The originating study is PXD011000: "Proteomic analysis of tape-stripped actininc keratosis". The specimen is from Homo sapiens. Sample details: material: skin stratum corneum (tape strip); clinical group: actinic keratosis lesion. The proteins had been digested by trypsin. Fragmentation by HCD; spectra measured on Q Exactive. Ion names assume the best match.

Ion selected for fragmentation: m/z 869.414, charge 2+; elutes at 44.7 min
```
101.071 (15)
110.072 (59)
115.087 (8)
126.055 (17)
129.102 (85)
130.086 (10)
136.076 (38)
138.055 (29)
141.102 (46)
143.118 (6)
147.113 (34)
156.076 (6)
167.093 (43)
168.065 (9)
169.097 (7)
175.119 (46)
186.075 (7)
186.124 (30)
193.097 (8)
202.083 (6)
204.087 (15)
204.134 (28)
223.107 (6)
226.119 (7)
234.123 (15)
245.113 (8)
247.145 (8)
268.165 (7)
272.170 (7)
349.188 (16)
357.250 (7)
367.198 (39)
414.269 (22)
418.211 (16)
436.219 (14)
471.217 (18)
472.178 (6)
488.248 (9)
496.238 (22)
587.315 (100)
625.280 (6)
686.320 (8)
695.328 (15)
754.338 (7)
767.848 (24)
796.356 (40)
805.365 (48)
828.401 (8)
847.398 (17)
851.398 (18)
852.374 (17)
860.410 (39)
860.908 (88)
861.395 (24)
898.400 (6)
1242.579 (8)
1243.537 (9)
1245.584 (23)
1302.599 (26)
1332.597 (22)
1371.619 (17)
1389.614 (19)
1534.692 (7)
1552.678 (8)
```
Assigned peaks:
y1 +K	147.113
y2 +G	204.134
y3 +Y	367.198
y4 +E	496.238
y5 +E	625.280
y6 +E	754.338
y10	1302.599
y11 +S	1389.614
y11(2+)	695.328
y12 +Y	1552.678
y13(2+) +G	805.365
b2 +KG	186.124
b3 +Y	349.188
b4 +S	436.219
b7 +PTH(+57.02)	828.401
b10 +REE	1242.579
b11 +E	1371.619
b11(2+)	686.320
b12 +Y	1534.692
b12(2+)	767.848
b13(2+) +G	796.356
y1-H2O	129.102
y1-NH3	130.086
b2-NH3	169.097
b4-H2O	418.211
prec-H2O(2+)	860.410
prec-NH3(2+)	860.908
imm. H	110.072
imm. Y	136.076
Leading candidate: KGYSPTH(+57.02)REEEYGK 70%
Measured neutral mass: 1736.813 Da